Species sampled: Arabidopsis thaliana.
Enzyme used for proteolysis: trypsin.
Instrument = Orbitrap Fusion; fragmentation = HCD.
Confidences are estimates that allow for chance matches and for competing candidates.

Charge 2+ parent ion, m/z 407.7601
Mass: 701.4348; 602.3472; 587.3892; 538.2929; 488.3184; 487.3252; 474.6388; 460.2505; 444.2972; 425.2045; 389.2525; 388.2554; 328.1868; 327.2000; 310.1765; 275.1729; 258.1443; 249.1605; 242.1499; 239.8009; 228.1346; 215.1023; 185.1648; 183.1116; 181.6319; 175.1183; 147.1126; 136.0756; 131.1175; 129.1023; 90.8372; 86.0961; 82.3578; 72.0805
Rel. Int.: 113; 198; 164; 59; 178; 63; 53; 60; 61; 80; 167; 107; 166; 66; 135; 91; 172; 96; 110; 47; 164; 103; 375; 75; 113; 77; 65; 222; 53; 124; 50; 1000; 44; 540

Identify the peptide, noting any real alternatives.
1. LNVVLTR	90%

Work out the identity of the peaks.
immonium V	72.0805
immonium L/I	86.0961
y1+	175.1183
b2+	228.1346
b3-NH3+	310.1765
b3+	327.2000
y3+	389.2525
y4+	488.3184
y5+	587.3892
y6+	701.4348

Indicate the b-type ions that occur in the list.
b2 and b3.

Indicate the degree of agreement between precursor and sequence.
The mass error is -2.0 ppm, as the calculated m/z is 407.7609.